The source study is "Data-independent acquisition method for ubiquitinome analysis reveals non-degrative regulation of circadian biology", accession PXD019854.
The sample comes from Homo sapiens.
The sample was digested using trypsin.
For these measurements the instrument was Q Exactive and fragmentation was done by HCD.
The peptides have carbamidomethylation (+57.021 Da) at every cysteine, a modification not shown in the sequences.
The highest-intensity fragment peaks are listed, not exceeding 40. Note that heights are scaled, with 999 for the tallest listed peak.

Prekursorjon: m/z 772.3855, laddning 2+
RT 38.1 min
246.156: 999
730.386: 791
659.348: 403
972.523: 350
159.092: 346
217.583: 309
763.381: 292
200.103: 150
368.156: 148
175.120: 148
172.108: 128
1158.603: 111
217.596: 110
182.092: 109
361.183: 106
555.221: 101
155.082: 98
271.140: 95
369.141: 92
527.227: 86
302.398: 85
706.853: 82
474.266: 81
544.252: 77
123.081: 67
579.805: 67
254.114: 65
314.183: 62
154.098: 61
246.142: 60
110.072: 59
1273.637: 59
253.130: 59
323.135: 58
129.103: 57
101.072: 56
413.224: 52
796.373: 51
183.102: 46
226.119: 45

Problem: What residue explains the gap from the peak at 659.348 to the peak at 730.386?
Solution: The interval measures 71.038 and matches alanine (A), residue mass 71.037.

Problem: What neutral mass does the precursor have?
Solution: A neutral mass of 1542.756 Da follows from (m/z − 1.00728) × 2.

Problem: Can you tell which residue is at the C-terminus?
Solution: R (arginine).

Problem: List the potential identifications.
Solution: QAADWK[+114.0429]AGQLDAR (confidence 99%)

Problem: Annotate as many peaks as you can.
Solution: a1 101.072, W immonium 159.092, a2 172.108, y1 175.120, b2-H2O 182.092, b2 200.103, y2 246.156, b3-H2O 253.130, b3-NH3 254.114, b3 271.140, int(K[+114.0429]A) 314.183, y3 361.183, b4-H2O 368.156, b4-NH3 369.141, y4 474.266, int(DWK[+114.0429]) 544.252, b5-NH3 555.221, y9++ 579.805, y6 659.348, y7 730.386, p-H2O++ 763.381, b6-H2O 796.373, y8 972.523, y9 1158.603, y10 1273.637

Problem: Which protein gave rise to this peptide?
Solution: Inositol 1,4,5-trisphosphate receptor-interacting protein (ITPRIP, Q8IWB1), residues 445 to 457.

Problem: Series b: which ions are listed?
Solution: b2 and b3.